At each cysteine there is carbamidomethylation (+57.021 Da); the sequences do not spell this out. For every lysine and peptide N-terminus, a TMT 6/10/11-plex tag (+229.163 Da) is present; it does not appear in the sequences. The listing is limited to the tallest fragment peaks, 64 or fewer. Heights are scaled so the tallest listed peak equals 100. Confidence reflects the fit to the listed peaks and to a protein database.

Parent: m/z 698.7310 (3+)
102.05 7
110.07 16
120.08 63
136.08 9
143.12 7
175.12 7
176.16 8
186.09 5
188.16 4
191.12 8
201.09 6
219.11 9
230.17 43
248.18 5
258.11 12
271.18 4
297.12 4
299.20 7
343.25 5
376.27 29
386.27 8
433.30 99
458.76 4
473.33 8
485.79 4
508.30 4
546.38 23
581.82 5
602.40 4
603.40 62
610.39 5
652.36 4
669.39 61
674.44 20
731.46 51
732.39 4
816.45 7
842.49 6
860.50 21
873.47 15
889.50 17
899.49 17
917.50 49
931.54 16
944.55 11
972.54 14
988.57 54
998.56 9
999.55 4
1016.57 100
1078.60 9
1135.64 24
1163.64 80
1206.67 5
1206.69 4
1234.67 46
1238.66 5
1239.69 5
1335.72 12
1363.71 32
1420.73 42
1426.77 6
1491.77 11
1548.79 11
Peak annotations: {"120.08": "imm(F)", "186.09": "GAG internal", "191.12": "FA-28 internal", "201.09": "AQ[Deamidated] internal", "219.11": "FA internal", "230.17": "tag ion", "258.11": "AQ[Deamidated]G internal", "376.27": "y1", "386.27": "b1", "433.30": "y2", "546.38": "y3", "603.40": "y4", "652.36": "b4-17", "669.39": "b4", "674.44": "y5", "731.46": "y6", "816.45": "b5", "860.50": "y7", "889.50": "a6", "899.49": "b6-18", "917.50": "b6", "931.54": "y8", "988.57": "a7", "998.56": "b7-18", "999.55": "b7-17", "1016.57": "b7", "1078.60": "y9", "1135.64": "a8", "1163.64": "b8", "1206.67": "a9", "1234.67": "b9", "1335.72": "a10", "1363.71": "b10", "1420.73": "b11", "1491.77": "b12", "1548.79": "b13"}
Proposed sequence: RPADFTVFAQ[Deamidated]GAGLGK, 99%
Molecular formula: C90[13C]8H154N22[15N]2O26
Matched intensity: 85%
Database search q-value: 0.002
Organism: Nematostella vectensis
Residues the ladder does not order: P2-D4

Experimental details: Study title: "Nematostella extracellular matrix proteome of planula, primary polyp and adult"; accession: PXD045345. The sample was obtained from Nematostella vectensis. Recorded for this sample: material: decellularized mesoglea (extracellular matrix). The enzyme used for digestion was trypsin. Instrument for these spectra: Q Exactive.